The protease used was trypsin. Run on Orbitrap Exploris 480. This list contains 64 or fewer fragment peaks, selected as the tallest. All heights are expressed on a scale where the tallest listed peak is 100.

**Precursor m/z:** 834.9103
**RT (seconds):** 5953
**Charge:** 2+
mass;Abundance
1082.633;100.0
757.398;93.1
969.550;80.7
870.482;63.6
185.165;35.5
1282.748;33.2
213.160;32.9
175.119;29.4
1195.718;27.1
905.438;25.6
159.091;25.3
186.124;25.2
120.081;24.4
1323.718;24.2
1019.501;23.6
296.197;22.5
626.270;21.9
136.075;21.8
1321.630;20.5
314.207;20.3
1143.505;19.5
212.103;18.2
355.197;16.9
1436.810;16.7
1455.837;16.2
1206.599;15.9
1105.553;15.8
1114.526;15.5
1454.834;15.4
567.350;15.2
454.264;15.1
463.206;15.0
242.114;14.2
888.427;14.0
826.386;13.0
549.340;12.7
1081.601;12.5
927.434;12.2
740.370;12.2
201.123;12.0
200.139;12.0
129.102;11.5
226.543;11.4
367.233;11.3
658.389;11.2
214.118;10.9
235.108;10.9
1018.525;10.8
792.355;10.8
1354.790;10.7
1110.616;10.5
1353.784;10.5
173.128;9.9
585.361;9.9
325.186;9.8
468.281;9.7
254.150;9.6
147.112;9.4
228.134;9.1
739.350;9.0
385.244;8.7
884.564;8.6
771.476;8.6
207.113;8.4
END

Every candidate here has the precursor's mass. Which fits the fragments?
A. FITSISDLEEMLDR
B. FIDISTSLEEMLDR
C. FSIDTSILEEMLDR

C. Matched b and y ions: 3 for A, 3 for B and 8 for C.

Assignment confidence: confident
Assignments: 175.119: y(1), 905.438: y(7), 120.081: immonium F, 1321.630: y(11), 1206.599: y(10), 1105.553: y(9), 235.108: b(2), 1018.525: y(8), 792.355: y(6), 207.113: a(2)